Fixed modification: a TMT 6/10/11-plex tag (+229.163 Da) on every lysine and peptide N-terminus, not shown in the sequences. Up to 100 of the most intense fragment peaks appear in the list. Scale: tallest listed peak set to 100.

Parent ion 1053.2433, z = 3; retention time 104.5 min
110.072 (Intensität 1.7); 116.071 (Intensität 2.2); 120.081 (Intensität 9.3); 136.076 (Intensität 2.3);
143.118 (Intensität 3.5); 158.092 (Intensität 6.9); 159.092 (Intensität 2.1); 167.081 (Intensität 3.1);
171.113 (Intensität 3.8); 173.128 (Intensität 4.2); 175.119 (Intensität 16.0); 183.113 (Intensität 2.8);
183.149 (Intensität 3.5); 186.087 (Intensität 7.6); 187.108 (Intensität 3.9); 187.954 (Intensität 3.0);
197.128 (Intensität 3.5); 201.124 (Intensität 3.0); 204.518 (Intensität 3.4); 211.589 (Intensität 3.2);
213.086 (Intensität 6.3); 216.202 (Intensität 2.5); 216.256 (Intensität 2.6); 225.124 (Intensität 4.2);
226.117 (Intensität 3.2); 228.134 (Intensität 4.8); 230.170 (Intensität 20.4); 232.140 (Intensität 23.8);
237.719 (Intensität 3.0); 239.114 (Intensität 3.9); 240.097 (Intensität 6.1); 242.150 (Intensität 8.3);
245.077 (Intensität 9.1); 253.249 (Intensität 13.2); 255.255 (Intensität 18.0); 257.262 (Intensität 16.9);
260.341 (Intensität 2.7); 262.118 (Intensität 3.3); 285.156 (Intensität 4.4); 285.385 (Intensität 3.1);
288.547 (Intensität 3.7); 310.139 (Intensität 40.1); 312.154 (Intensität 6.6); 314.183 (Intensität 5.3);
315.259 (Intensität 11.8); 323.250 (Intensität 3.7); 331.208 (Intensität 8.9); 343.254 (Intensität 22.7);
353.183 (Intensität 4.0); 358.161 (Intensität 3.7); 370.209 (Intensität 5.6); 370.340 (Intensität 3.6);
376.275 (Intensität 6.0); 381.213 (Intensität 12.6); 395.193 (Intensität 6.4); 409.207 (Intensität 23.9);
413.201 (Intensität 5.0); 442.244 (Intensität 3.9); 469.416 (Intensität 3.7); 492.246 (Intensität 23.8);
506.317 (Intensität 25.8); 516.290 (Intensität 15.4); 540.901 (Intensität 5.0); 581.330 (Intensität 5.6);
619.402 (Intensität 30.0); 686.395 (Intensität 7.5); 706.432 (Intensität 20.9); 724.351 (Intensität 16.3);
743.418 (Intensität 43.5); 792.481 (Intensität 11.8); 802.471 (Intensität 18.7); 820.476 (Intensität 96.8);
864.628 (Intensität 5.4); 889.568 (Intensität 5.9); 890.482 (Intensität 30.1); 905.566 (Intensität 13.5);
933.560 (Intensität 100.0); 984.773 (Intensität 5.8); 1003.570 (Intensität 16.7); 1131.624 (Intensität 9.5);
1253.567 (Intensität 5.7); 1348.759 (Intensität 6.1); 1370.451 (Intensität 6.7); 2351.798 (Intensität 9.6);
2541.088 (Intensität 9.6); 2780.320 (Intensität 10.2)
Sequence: IYISNLPPDVTVDELQQLFGGIGQVGR (very high)
Formula: C140[13C]4H230N35[15N]O43; Calculated mass: 3156.7022 Da; Error: +1.9 ppm; Explained intensity: 73%; Precursor neutral mass: 3156.708 Da; Residues the ladder does not order: P7-Q16, G21-I22, G23-Q24
Matched peaks:
m/z 120.081: immonium F
m/z 136.076: immonium Y
m/z 143.118: int(GI-CO)
m/z 158.092: y1-NH3
m/z 171.113: int(GI)
m/z 173.128: int(IS-CO)
m/z 175.119: y1
m/z 183.113: int(IS-H2O)
m/z 186.087: int(GQ)
m/z 201.124: int(IS)
m/z 213.086: int(PD)
m/z 228.134: int(NL)
m/z 230.170: cleaved tag
m/z 232.140: y2
m/z 242.150: int(LQ)
m/z 245.077: int(DE)
m/z 262.118: int(FGG)
m/z 285.156: int(GQV)
m/z 310.139: int(PPD)
m/z 312.154: int(PDV)
m/z 314.183: y3-NH3
m/z 315.259: a1
m/z 331.208: y3
m/z 343.254: b1
m/z 358.161: int(DEL)
m/z 370.209: int(LQQ)
m/z 409.207: int(PPDV)
m/z 413.201: int(PDVT)
m/z 442.244: y4-NH3
m/z 506.317: b2
m/z 516.290: y5
m/z 619.402: b3
m/z 686.395: y7
m/z 706.432: b4
m/z 743.418: y8
m/z 792.481: a5
m/z 802.471: b5-H2O
m/z 820.476: b5
m/z 890.482: y9
m/z 905.566: a6
m/z 933.560: b6
m/z 1003.570: y10
m/z 1131.624: y11

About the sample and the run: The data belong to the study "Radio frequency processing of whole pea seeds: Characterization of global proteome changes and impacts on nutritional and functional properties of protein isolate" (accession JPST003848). The sample originates from Lathyrus oleraceus subsp. oleraceus. Conditions of this sample: material: seed protein isolate. Digestion: trypsin. Mass spectrometer used: Q Exactive.